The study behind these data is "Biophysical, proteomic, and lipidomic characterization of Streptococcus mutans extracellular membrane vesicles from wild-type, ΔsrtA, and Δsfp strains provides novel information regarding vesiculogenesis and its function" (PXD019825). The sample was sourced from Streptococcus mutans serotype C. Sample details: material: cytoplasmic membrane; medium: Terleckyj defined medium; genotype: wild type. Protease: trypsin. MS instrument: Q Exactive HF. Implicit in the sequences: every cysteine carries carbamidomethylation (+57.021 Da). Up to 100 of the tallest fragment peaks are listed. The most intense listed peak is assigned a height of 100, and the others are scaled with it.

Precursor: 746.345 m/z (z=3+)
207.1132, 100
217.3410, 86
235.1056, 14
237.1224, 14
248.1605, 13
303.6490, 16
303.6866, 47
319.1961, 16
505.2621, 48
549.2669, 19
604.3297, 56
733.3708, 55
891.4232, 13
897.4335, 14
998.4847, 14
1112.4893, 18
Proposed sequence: SFDKAKEDGFDTYEVGEATK
Conf.: 90%
Calculated mass: 2236.0172 Da; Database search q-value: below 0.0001; Protein match: Ketol-acid reductoisomerase (NADP(+)) (ilvC, Q8DW43); Position in protein: 53-72; Species: Streptococcus mutans; Observed mass: 2236.013 Da; Order not shown by the fragments: S1-F2, D3-A5, K6-Y13, G16-E17, T19-K20
Fragment annotation: a_2 207.1132; y_6 604.3297; y_7 733.3708; y_5 505.2621; b_5 549.2669; y_3 319.1961; b_2 235.1056; y_2 248.1605